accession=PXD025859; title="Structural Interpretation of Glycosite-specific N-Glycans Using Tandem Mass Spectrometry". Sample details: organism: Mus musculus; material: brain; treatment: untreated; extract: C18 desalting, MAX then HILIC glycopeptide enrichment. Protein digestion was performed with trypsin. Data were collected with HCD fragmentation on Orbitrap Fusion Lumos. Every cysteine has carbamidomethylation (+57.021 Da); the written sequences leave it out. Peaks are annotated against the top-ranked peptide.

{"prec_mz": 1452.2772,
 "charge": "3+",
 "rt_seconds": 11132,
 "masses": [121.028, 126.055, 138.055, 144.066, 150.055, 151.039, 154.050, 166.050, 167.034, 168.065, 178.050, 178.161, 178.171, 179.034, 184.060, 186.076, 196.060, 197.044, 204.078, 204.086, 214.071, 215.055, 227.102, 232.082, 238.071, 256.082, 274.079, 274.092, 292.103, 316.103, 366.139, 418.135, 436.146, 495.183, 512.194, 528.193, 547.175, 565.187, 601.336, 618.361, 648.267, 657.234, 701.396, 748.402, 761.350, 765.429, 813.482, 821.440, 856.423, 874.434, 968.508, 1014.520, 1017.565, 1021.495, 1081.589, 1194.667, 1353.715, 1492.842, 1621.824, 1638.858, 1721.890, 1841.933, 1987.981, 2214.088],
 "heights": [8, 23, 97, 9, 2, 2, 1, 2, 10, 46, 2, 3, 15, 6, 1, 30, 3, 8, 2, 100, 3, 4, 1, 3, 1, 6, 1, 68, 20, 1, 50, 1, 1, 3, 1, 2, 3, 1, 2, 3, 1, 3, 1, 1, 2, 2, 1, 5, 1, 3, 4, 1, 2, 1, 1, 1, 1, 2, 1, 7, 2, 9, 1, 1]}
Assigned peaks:
| m/z | ion |
|---|---|
| 618.36 | y5 |
| 765.43 | y6 |
| 648.27 | b6 |
| 761.35 | b7 |
| 874.43 | b8 |
| 1021.50 | b9 |
| 601.34 | y5-17 |
| 748.40 | y6-17 |
| 856.42 | b8-18 |
| 138.06 | HexNAc fragment oxonium |
| 144.07 | HexNAc fragment oxonium |
| 168.07 | HexNAc-2H2O oxonium |
| 186.08 | HexNAc-H2O oxonium |
| 204.09 | HexNAc oxonium |
| 274.09 | NeuAc-H2O oxonium |
| 292.10 | NeuAc oxonium |
| 366.14 | HexHexNAc oxonium |
| 512.19 | HexHexNAcFuc oxonium |
| 528.19 | Hex2HexNAc oxonium |
| 657.23 | HexHexNAcNeuAc oxonium |
| 1638.86 | Y0 |
| 1841.93 | Y1 |
| 1987.98 | Y1+Fuc |
Peptide call: MTQESALIFPFLN[Glycan:HexNAc5Hex6Fuc1NeuAc2]K (prob. 0.90)
Chemical formula: C180H288N24O96S
Precursor error: -0.3 ppm
Intensity explained: 76%
Bonds covered: 4 of 13